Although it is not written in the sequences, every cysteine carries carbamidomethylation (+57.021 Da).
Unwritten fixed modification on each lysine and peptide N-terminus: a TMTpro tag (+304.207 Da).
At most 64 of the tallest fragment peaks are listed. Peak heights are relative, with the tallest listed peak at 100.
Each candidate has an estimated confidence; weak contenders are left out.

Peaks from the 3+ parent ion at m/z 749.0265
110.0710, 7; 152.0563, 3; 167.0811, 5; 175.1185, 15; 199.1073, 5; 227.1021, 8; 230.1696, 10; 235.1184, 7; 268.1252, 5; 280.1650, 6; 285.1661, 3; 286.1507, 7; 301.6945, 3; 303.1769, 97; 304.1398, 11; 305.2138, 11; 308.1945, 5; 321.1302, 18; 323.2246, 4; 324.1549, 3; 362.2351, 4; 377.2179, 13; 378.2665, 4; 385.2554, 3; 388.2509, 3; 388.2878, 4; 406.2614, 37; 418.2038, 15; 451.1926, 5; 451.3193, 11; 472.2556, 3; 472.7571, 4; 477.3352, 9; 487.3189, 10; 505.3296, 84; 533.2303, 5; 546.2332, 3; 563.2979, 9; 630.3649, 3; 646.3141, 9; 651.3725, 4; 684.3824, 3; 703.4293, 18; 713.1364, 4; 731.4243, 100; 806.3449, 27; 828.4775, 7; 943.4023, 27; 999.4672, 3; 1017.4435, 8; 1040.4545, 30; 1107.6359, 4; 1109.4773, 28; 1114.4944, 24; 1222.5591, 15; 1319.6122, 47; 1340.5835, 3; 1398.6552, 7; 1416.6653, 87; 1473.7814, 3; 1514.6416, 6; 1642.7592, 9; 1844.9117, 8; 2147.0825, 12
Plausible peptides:
1. TVPEPPLS(+79.97)PHCLDDQR 99%
Modified residues: phosphorylation on S8 | Mass error: +0.3 ppm | Bonds covered: 12 of 15 | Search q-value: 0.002 | Neutral mass: 2244.058 Da | Residues whose order the peaks leave open: P3-E4, P6-S8
Marked peaks:
* 110.0710 = immonium H
* 175.1185 = y1
* 199.1073 = int. PE-28
* 227.1021 = int. PE
* 235.1184 = int. PH
* 285.1661 = y2-18
* 286.1507 = y2-17
* 303.1769 = y2
* 305.2138 = tag ion
* 308.1945 = int. PPL
* 324.1549 = int. PEP
* 378.2665 = a1
* 406.2614 = b1
* 418.2038 = y3
* 477.3352 = a2
* 487.3189 = b2-18
* 505.3296 = b2
* 533.2303 = y4
* 646.3141 = y5
* 703.4293 = a4
* 731.4243 = b4
* 806.3449 = y6
* 828.4775 = b5
* 943.4023 = y7
* 1040.4545 = y8
* 1107.6359 = b8-98
* 1109.4773 = y9-98
* 1222.5591 = y10-98
* 1319.6122 = y11-98
* 1416.6653 = y12-98
* 1514.6416 = y12
* 1642.7592 = y14-98
* 1844.9117 = b14-98

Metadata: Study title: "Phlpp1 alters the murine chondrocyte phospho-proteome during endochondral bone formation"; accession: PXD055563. Taxonomy: Mus musculus. Sample details: material: chondrocytes; extract: phosphopeptide enriched (Fe-NTA); fraction: 12. Proteins were cut into peptides with trypsin. The instrument in this experiment was Orbitrap Fusion Lumos.